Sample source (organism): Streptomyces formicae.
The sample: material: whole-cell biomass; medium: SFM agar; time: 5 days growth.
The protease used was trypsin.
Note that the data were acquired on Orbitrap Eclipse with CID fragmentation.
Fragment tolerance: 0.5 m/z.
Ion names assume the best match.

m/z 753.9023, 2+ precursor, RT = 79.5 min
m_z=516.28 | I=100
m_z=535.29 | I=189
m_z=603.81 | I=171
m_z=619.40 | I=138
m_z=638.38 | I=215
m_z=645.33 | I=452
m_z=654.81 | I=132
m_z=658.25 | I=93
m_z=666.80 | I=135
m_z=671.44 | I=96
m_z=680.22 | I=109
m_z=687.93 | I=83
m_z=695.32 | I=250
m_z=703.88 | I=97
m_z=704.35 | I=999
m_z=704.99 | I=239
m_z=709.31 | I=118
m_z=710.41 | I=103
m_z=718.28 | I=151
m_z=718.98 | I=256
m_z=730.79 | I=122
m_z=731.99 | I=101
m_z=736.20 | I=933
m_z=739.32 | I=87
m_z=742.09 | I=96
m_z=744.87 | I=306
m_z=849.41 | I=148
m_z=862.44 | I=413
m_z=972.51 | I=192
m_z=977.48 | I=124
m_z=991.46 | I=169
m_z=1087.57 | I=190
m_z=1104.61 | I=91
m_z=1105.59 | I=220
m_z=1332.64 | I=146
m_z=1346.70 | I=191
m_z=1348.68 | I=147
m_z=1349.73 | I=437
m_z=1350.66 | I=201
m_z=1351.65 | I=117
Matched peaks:
y4: 516.28
b2: 535.29
y5: 645.33
p-H2O²⁺: 744.87
b5: 862.44
y8: 972.51
b6: 991.46
y9: 1087.57
b7: 1104.61
b9: 1332.64
Best candidate: (tmtpro)-DDIVDEIVER, probability 99%
Mods: a TMTpro tag on the N-terminus
Formula: C58[13C]7H108N14[15N]2O24
Theoretical neutral mass: 1505.7898 Da
Precursor error: +0.2 ppm
Explained intensity: 26%
Cleavages seen: 6 of 9
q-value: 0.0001
Organism: Streptomyces formicae